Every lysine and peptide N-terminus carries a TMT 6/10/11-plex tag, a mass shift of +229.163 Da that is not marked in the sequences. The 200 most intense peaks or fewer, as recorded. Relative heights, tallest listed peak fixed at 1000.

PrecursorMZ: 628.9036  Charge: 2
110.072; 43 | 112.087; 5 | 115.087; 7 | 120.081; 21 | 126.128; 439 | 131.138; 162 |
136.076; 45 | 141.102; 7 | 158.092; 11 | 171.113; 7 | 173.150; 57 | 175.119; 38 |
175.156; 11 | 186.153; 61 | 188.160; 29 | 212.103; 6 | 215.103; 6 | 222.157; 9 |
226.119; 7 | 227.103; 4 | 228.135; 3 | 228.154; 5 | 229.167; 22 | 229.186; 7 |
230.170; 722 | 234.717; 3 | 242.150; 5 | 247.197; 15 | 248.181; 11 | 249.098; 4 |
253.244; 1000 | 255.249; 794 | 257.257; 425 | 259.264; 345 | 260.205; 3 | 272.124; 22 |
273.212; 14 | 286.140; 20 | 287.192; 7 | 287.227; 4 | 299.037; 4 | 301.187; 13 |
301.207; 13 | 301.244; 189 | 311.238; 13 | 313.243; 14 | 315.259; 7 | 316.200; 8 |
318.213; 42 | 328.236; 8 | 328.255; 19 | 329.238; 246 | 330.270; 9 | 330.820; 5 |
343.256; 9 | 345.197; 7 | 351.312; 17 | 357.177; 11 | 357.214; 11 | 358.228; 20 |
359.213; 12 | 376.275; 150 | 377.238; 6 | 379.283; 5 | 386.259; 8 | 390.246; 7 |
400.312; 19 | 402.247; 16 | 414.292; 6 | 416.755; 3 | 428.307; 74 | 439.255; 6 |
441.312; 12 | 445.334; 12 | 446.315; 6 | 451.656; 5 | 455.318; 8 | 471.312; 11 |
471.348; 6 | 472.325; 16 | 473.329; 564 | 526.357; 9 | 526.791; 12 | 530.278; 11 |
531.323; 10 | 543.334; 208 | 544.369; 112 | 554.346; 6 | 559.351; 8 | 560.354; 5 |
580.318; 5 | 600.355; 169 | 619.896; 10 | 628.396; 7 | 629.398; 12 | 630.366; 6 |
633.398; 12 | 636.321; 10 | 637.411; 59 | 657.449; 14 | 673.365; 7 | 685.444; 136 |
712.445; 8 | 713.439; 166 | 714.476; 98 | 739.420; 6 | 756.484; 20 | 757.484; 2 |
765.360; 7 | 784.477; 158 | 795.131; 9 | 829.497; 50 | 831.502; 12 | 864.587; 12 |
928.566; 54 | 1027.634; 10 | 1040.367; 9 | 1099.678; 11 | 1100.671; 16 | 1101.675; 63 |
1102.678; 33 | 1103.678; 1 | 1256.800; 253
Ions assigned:
126.128 reporter
131.138 reporter
230.170 cleaved tag
242.150 int. GLA
272.124 int. VDG
286.140 int. DGL
301.244 a_1+
329.238 b_1+
357.177 int. DGLA
376.275 y_1+
400.312 a_2+
428.307 b_2+
455.318 y_2-H2O+
473.329 y_2+
526.357 y_3-H2O+
543.334 b_3+
544.369 y_3+
600.355 b_4+
619.896 p-H2O++
657.449 y_4+
685.444 a_5+
713.439 b_5+
714.476 y_5+
756.484 a_6+
757.484 a_6+ isotope
784.477 b_6+
829.497 y_6+
928.566 y_7+
1256.800 p+
Proposed peptide: VVDGLAPK
Estimated probability: 0.99
Calculated monoisotopic mass: 1255.7906 Da
Precursor error: +1.7 ppm
Backbone bonds with an ion: 7 of 7
From protein: Succinate--CoA ligase [ADP-forming] subunit beta, mitochondrial (KIW84_061735, A0A9D4W4K5)
Species: Pisum sativum
Measured neutral mass: 1255.793 Da

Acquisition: This one is from Lathyrus oleraceus subsp. oleraceus. Digestion of the proteins employed trypsin. Recorded on Q Exactive.